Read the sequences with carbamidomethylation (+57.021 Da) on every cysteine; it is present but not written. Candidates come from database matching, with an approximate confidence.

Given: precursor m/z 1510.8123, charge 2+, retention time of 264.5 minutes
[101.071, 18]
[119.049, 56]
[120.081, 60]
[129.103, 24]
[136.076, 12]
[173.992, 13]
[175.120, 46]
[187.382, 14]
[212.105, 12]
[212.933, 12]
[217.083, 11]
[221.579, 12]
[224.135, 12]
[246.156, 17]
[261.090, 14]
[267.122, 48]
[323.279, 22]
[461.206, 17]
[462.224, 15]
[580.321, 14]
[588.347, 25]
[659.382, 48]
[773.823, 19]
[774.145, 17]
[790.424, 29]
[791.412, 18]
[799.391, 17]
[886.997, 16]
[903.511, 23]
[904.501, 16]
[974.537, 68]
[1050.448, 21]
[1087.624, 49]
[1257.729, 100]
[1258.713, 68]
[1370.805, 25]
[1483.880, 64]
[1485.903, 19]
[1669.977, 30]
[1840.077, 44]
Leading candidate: MELSQMSELMGLSVLLGLLALMATAAVAR as its M+1 isotope (0.85)
Mods: none
Formula: C131H231N33O39S4
Calculated mass: 3018.5990 Da
Cleavages seen: 15 of 28
Protein match: Transducin beta-like protein 2 (TBL2, Q9Y4P3)
Precursor neutral mass: 3019.610 Da (M+1 peak)
Stretches of unproven order: M1-E2, L3-S4, Q5-M10, G11-L12, S13-V14, G17-L18, T24-V27
Explained peaks: y13 = 1257.729, y10 = 974.537, y15 = 1483.880, y11 = 1087.624, y7 = 659.382, y1 = 175.120, y19 = 1840.077, y17 = 1669.977, y8 = 790.424, y6 = 588.347, y14 = 1370.805, y9 = 903.511, Q immonium = 101.071, b4 = 461.206, y2 = 246.156, b2 = 261.090, internal SE = 217.083

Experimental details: The sample material stems from Homo sapiens. Conditions of this sample: material: cell line; strain: SNU119. Proteins were proteolysed with trypsin. Fragmented using HCD.